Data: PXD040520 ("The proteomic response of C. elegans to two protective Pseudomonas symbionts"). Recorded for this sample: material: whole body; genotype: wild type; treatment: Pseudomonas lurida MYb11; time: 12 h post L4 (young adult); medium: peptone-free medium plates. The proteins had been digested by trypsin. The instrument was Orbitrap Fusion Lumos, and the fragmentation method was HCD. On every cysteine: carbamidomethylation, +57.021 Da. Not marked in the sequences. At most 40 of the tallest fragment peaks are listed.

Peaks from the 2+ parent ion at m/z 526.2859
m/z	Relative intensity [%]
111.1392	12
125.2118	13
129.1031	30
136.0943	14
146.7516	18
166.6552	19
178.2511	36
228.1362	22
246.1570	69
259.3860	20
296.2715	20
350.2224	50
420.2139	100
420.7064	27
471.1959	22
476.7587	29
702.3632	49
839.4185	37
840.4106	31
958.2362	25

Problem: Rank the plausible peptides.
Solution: VLHVQNDAR [99%]

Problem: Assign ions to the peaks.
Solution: 228.1362 int(VQ) | 246.1570 y2 | 350.2224 b3 | 420.2139 y7 2+ | 476.7587 y8 2+ | 702.3632 y6 | 839.4185 y7